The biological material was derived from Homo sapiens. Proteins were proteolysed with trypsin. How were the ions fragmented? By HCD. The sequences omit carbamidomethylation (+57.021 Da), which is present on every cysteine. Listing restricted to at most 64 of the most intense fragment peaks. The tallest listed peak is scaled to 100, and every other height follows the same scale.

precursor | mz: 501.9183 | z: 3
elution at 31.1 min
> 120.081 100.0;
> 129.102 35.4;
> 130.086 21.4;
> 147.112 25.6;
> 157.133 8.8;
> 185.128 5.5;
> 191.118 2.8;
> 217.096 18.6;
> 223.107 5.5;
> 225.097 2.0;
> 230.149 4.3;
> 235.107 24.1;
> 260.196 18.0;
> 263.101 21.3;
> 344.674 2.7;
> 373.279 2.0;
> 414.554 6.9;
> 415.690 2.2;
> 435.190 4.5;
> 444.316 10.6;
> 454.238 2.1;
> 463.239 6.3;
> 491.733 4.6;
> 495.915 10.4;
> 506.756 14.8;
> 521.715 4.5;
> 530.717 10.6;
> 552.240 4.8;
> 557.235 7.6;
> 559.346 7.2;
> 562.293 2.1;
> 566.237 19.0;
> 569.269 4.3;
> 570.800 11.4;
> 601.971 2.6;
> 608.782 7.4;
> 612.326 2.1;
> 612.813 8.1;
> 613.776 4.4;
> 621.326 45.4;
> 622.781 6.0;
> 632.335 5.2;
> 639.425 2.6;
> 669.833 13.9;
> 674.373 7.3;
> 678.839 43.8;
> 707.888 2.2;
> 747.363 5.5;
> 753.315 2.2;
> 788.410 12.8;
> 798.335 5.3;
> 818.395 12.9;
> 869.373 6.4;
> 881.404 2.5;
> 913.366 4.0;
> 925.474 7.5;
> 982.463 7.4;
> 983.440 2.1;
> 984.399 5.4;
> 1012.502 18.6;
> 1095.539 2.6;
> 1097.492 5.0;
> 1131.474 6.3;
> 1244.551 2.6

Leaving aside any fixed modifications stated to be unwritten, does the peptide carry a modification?
No.

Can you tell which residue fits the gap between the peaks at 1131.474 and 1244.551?
The gap amounts to 113.077; the matching residue is leucine or isoleucine (L/I) at residue mass 113.084.

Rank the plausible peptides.
FDTKSHNDDALLK
P(correct): 99%

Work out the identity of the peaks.
imm F 120.081
y1-H2O 129.102
y1-NH3 130.086
y1 147.112
int AL-CO 157.133
int AL 185.128
int SH 225.097
int TK 230.149
a2 235.107
y2 260.196
b2 263.101
y3 373.279
y11^3 414.554
b7^2 415.690
y4 444.316
y8-H2O^2 454.238
y8^2 463.239
p-H2O^3 495.915
y9^2 506.756
b9-H2O^2 521.715
b9^2 530.717
b10-H2O^2 557.235
y5 559.346
y10-NH3^2 562.293
b10^2 566.237
y10^2 570.800
y11-H2O^2 612.326
y11-NH3^2 612.813
b11-H2O^2 613.776
y11^2 621.326
b11^2 622.781
y12-H2O^2 669.833
y6 674.373
y12^2 678.839
y7 788.410
y8 925.474
y9 1012.502
b10 1131.474
b11 1244.551